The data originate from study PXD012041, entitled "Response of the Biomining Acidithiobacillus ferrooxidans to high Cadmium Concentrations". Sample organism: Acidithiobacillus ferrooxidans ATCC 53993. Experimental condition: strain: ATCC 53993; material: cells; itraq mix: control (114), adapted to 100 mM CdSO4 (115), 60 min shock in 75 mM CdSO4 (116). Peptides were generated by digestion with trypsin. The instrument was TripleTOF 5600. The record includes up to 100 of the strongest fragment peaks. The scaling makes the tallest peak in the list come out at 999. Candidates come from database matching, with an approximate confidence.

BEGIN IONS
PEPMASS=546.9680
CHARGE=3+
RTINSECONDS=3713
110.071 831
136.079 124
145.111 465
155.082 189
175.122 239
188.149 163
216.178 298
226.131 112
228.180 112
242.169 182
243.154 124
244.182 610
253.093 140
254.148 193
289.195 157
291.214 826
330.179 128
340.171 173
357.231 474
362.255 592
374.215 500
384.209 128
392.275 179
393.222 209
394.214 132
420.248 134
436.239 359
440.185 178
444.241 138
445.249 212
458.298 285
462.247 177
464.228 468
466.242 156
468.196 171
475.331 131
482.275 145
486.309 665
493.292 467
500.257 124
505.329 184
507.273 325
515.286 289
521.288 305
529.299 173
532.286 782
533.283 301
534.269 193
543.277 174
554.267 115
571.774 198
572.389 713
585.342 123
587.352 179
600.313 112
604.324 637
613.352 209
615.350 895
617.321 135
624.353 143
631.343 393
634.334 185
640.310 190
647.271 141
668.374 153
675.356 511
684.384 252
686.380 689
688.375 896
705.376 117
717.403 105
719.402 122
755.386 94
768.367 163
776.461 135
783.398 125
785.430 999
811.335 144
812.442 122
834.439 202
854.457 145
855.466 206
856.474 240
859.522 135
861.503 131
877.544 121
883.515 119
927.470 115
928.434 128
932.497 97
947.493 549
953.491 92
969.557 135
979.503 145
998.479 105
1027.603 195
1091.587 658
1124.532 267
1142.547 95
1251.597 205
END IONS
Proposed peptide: (+144.10)-VIEEAPAPGVSAAQR
Match probability: 99%
Monoisotopic mass: 1637.8859 Da
Matched intensity: 32%
Cleavages seen: 12 of 14
Protein: Biotin carboxylase (accC, A0A2W1KKB3)
Residues: 239-253
Organism: Acidithiobacillus ferrooxidans
Residues whose order the peaks leave open: I2-E3, A13-Q14
Explained peaks: 175.122 -> y1, 374.215 -> y3, 445.249 -> y4, 532.286 -> y5, 631.343 -> y6, 688.375 -> y7, 785.430 -> y8, 393.222 -> y8++, 856.474 -> y9, 244.182 -> b1, 486.309 -> b3, 615.350 -> b4, 686.380 -> b5, 854.457 -> b7, 613.352 -> y6-H2O, 384.209 -> y8-H2O++, 668.374 -> b5-H2O, 587.352 -> a4, 145.111 -> whole tag